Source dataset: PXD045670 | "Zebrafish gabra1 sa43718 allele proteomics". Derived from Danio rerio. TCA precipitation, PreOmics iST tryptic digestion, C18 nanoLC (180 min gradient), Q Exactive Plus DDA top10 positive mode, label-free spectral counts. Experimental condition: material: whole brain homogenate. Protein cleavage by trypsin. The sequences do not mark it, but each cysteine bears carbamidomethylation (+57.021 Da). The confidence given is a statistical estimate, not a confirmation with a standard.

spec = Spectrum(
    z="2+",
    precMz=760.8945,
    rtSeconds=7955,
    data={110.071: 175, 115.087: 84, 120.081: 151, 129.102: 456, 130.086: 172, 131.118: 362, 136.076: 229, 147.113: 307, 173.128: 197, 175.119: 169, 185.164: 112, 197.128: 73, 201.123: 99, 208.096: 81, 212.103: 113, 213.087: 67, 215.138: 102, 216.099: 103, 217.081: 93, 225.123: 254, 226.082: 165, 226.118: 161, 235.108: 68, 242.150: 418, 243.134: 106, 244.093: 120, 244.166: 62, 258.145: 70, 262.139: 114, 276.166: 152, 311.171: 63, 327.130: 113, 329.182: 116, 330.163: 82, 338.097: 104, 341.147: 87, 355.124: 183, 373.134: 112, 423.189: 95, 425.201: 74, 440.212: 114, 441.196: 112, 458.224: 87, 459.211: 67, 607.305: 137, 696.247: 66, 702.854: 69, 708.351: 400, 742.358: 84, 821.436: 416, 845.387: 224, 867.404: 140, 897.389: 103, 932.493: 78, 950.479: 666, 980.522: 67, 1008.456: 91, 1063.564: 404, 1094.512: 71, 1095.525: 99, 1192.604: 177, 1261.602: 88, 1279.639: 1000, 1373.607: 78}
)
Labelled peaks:
ion	m/z
y_1 +R	175.119
y_2 +T	276.166
y_5 +TTE	607.305
y_6 +T	708.351
y_7 +I	821.436
y_8 +E	950.479
y_9 +I	1063.564
y_10 +E	1192.604
y_11 +S	1279.639
b_2 +LQ	242.150
b_3 +S	329.182
b_4 +E	458.224
b_2-NH3	225.123
b_3-H2O	311.171
b_4-H2O	440.212
b_4-NH3	441.196
int IT-H2O	197.128
int IT	215.138
int QS	216.099
int SE	217.081
int EI	243.134
int SEI	330.163
int SEIE	459.211
Potential peptides:
1. LQSEIEITTTETR (prob. 0.99)
Modifications: none
Chemical formula: C63H109N17O26
Calculated monoisotopic mass: 1519.7730 Da
Explained intensity: 50%
Bonds covered: 9 of 12
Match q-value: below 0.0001
From protein: Periplakin isoform X1 (ppl, A0AC58IPA3)
Protein positions: 1591-1603
Neutral mass: 1519.774 Da
Order not fixed by the main ion series: L1-Q2, T9-E11